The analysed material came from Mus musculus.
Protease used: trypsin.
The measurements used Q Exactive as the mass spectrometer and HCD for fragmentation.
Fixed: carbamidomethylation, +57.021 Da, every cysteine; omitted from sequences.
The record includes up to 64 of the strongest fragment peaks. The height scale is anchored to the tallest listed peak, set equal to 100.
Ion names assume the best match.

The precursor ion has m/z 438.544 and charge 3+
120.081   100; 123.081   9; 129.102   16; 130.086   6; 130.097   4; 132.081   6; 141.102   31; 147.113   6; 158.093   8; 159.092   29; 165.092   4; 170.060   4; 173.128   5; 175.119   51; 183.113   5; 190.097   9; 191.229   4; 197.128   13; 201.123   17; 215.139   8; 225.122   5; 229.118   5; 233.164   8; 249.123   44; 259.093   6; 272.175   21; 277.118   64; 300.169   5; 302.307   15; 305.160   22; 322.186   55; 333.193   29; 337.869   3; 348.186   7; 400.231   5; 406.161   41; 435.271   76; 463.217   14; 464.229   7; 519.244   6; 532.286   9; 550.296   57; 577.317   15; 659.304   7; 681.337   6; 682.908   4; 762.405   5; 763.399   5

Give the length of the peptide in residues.
Residues: 10.

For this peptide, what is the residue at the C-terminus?
That is arginine (R).

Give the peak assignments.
{"175.119": "y1+", "322.186": "y2+", "435.271": "y3+", "550.296": "y4+", "681.337": "y5+", "277.118": "b2+", "406.161": "b3+", "519.244": "b4+", "158.093": "y1-NH3+", "305.160": "y2-NH3+", "532.286": "y4-H2O+", "249.123": "a2+", "201.123": "int(DL-CO)", "229.118": "int(DL)", "259.093": "int(EE)", "120.081": "imm. F"}

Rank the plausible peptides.
FEELNMDLFR
Estimated confidence: very strong, 99%

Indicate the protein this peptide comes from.
Endoplasmic reticulum chaperone BiP (Hspa5, P20029), residues 328 to 337.

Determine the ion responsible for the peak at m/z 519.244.
m/z 519.244 is identified as b4+, representing the first 4 residues (FEEL), charge 1+.